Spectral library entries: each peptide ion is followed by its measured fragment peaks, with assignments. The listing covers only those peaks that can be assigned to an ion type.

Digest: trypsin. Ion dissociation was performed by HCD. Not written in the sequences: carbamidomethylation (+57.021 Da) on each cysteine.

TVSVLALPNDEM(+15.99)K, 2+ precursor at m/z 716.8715
[159.113] 9 int(VS-CO)
[173.128] 60 a2
[187.107] 9 int(VS)
[201.123] 35 b2
[270.144] 34 b3-H2O
[288.155] 17 b3
[294.148] 10 y2
[300.191] 11 int(SVL)
[369.212] 22 b4-H2O
[371.228] 11 int(SVLA)
[387.224] 5 b4
[456.170] 10 int(PNDE)
[482.299] 7 b5-H2O
[553.335] 8 b6-H2O
[603.209] 6 int(PNDEM(+15.99))
[685.315] 63 y6-CH4SO
[731.299] 10 y6-H2O
[749.312] 100 y6
[798.398] 16 y7-CH4SO
[862.396] 26 y7
[869.435] 21 y8-CH4SO
[933.432] 31 y8
[982.518] 17 y9-CH4SO
[1046.516] 23 y9
[1168.614] 10 y11-CH4SO
[1232.615] 12 y11
Confidence: secure, 99%

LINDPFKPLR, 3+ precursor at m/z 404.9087
[175.119] 25 y1
[199.180] 70 a2
[202.081] 10 int(ND-CO)
[227.175] 5 b2
[230.077] 11 int(ND)
[288.200] 5 y2
[373.226] 6 int(PFK)
[379.239] 93 y6++
[385.255] 83 y3
[436.753] 9 y7++
[485.260] 6 y8-NH3++
[485.764] 7 y8-NH3++ iso1
[493.773] 54 y8++
[513.353] 57 y4
[550.316] 29 y9++
[660.420] 36 y5
[757.470] 100 y6
[854.493] 6 y7-H2O
[872.506] 7 y7
[986.547] 6 y8
Confidence: secure, 99%

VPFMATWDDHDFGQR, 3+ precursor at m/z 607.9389
[159.092] 60 imm(W)
[169.133] 35 a2
[175.119] 25 y1
[197.128] 31 b2
[217.133] 100 int(PF-CO)
[235.107] 35 int(DF-CO)
[245.129] 79 int(PF)
[263.103] 22 int(DF)
[279.117] 24 int(FM)
[360.200] 27 y3
[437.694] 26 y7++
[507.266] 74 y4
[574.916] 53 y14+++
[588.247] 41 y9++
[622.295] 53 y5
[638.773] 66 y10++
[674.290] 59 y11++
[739.807] 79 y12++
[759.351] 54 y6
[813.345] 50 y13++
[874.379] 42 y7
[989.405] 64 y8
[1175.490] 30 y9
[1276.531] 35 y10
Confidence: secure, 99%

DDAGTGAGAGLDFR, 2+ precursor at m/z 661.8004
[159.075] 14 int(GT)
[175.119] 24 y1
[203.065] 11 a2
[230.112] 6 int(AGT)
[231.061] 38 b2
[263.101] 7 int(DF)
[302.096] 7 b3
[322.187] 100 y2
[359.120] 5 b4
[442.155] 5 b5-H2O
[499.176] 14 b6-H2O
[502.248] 7 y11-H2O++
[537.764] 5 y12-H2O++
[607.320] 26 y5
[678.357] 6 y6
[735.378] 73 y7
[806.411] 23 y8
[863.437] 71 y9
[964.491] 27 y10
[1021.507] 23 y11
[1022.508] 23 y11 iso1
Confidence: secure, 99%